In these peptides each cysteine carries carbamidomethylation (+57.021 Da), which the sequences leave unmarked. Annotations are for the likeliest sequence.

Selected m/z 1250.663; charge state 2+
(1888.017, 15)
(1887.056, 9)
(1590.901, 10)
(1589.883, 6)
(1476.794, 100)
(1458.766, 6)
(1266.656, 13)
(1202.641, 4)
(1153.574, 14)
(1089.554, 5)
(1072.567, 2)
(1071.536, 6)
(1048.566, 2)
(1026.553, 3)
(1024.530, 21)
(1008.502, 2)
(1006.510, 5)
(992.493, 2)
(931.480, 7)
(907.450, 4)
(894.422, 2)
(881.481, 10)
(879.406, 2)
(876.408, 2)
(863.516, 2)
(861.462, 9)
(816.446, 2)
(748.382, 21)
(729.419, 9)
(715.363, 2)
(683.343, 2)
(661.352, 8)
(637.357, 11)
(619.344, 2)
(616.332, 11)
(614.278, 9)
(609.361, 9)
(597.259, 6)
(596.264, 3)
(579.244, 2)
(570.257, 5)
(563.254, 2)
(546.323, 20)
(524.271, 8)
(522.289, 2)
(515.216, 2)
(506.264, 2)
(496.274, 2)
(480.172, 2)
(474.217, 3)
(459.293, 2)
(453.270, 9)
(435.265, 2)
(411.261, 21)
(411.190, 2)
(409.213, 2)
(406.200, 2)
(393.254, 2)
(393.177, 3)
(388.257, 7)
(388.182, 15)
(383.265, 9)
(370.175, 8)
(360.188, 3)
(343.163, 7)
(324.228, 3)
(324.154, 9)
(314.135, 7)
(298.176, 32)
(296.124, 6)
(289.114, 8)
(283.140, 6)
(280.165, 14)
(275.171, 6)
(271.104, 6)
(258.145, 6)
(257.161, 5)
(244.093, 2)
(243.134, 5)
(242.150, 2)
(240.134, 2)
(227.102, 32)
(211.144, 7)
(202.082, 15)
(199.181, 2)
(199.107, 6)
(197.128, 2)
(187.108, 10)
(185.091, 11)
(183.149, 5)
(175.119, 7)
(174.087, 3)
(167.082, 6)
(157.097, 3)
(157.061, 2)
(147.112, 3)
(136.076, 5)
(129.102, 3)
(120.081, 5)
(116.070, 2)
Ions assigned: 147.112 y_1 +K; 275.171 y_2 +Q; 388.257 y_3 +L; 459.293 y_4 +A; 546.323 y_5 +S; 661.352 y_6 +D; 748.382 y_7 +S; 861.462 y_8 +L; 1153.574 y_10 +EY; 1266.656 y_11 +I; 1589.883 y_14 +LPI; 1887.056 y_17 +PSL; 187.108 b_2 +VS; 388.182 b_4 +NS; 614.278 b_6 +PE; 1024.530 b_10; 1476.794 b_14; 129.102 y_1-H2O; 257.161 y_2-H2O; 258.145 y_2-NH3; 1048.566 y_19-NH3++; 283.140 b_3-H2O; 370.175 b_4-H2O; 596.264 b_6-H2O; 894.422 b_9-NH3; 360.188 a_4; 157.097 int(SP-CO); 167.082 int(SP-H2O); 174.087 int(SN-CO); 183.149 int(LP-CO); 185.091 int(SP); 199.107 int(PE-CO); 202.082 int(SN); 211.144 int(LP); 227.102 int(PE); 242.150 int(LQ); 243.134 int(IE); 271.104 int(SNS-H2O); 280.165 int(PSL-H2O); 289.114 int(SNS); 296.124 int(SPE-H2O); 298.176 int(PSL); 314.135 int(SPE); 324.154 int(PEP); 324.228 int(LLP); 406.200 int(IEY); 411.190 int(SPEP); 411.261 int(PSLL); 453.270 int(PIIE); 524.271 int(PEPSL); 616.332 int(PIIEY); 637.357 int(PEPSLL); 729.419 int(PIIEYL); 136.076 immonium Y
Peptide matches:
* VSNSPEPSLLPIIEYLSDSALQK (99%)
Formula: C112H182N26O38
Share of listed intensity explained: 76%
Cleavages seen: 16 of 22

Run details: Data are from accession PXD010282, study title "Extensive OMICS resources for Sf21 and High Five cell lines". The study's record names Spodoptera frugiperda and Trichoplusia ni. Recorded for this sample: strain: Sf21; material: cells; extract: tryptic peptides, high pH reversed-phase prefractionated; method: MaxQuant Andromeda peak list, HCD FTMS. Digestion enzyme: trypsin. These are deconvoluted peaks, so an ion of higher charge, the precursor included, can appear at its 1+ m/z.